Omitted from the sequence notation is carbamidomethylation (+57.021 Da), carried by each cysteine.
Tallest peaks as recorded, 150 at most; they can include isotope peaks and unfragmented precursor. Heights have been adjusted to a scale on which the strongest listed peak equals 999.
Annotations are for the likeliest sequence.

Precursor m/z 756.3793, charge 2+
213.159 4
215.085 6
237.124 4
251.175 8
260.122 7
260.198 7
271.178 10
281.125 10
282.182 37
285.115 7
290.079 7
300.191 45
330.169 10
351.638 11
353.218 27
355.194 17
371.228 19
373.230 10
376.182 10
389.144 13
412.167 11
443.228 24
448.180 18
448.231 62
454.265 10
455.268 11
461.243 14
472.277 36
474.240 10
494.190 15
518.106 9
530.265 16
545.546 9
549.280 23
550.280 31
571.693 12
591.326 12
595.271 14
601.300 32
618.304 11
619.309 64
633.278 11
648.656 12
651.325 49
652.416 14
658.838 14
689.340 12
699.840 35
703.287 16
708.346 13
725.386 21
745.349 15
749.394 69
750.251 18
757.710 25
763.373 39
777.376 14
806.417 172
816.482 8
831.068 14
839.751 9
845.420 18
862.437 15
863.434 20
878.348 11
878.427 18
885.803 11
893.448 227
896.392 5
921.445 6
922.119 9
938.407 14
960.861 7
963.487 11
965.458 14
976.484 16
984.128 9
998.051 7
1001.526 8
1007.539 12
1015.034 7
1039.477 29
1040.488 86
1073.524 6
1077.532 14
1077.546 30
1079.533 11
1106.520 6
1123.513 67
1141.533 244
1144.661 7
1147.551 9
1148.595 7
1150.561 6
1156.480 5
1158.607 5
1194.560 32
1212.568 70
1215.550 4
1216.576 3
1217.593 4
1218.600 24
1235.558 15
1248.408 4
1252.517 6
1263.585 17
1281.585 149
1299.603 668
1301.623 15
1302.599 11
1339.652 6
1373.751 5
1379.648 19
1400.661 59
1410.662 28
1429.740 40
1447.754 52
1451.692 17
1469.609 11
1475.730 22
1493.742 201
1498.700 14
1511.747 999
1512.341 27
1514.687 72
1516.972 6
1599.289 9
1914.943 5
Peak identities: 448.231 y3, 549.280 y4, 749.394 y6, 806.417 y7, 893.448 y8, 1040.488 y9, 1141.533 y10, 1212.568 y11, 1299.603 y12, 699.840 y13^2+, 213.159 b2, 300.191 b3, 371.228 b4, 472.277 b5, 619.309 b6, 763.373 b8, 862.437 b9, 963.487 b10, 271.178 y2-NH3, 976.484 y9-CH4SO, 1077.532 y10-CH4SO, 1123.513 y10-H2O, 1194.560 y11-H2O, 1281.585 y12-H2O, 282.182 b3-H2O, 353.218 b4-H2O, 454.265 b5-H2O, 601.300 b6-H2O, 745.349 b8-H2O, 1511.747 prec, 260.122 internal SAT
Peptide: LVSATM(+15.99)SGVTTCLR (very strong, 99%)
Mods: oxidation on M6; Precursor error: -2.8 ppm; Intensity explained: 68%; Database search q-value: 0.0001; Termini: one end was not made by the enzyme

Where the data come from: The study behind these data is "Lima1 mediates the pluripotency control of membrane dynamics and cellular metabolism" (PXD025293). organism=Mus musculus. Conditions of this sample: treatment: proximity-dependent biotinylation of Lima1 interactors; extract: anti-biotin antibody enrichment of biotinylated peptides. Protease for the digest: trypsin. For these measurements the instrument was timsTOF Pro. Multiply charged fragments may be listed at their singly charged m/z, since the data were charge-deconvoluted.